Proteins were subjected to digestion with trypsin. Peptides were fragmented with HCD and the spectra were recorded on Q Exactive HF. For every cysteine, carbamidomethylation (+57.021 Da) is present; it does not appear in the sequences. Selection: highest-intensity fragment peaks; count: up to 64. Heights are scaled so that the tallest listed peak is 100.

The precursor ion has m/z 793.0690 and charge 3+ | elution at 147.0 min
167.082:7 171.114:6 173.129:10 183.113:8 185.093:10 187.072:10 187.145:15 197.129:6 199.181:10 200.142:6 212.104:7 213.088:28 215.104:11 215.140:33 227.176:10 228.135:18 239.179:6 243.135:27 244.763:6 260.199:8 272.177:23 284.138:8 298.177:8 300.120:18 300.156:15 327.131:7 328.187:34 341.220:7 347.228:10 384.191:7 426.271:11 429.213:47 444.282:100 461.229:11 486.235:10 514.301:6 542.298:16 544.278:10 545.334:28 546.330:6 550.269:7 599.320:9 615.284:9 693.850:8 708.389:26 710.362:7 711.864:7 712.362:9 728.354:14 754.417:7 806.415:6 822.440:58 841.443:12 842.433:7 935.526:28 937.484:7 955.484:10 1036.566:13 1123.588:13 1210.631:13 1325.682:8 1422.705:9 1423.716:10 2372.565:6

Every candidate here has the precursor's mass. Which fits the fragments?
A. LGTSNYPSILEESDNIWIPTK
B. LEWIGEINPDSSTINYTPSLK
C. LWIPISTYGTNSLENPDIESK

B, sequence LEWIGEINPDSSTINYTPSLK. Matched b and y ions stand at 1 for A, 20 for B and 0 for C.

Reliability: 99%
Ions assigned:
y(4): 444.282
y(7): 822.440
b(3): 429.213
a(2): 215.140
y(5): 545.334
y(8): 935.526
int(PD): 213.088
b(2): 243.135
y(6): 708.389
int(PDS): 300.120
int(IN): 228.135
b(4): 542.298
int(IGE): 300.156
b(6): 728.354
y(11): 1210.631
y(9): 1036.566
y(10): 1123.588
b(7): 841.443
y(4)-H2O: 426.271
y(13) isotope: 1423.716
int(PS): 185.093
int(EWIG): 486.235
int(GE): 187.072
b(8): 955.484
y(3): 347.228
y(13): 1422.705
y(19)+++: 712.362
b(5): 599.320
int(PSL): 298.177
y(2): 260.199
y(12): 1325.682
int(PS-H2O): 167.082
int(NP): 212.104
b(6)-H2O: 710.362
int(NPD): 327.131
b(8)-H2O: 937.484
y(13)++: 711.864
int(IG): 171.114
a(4): 514.301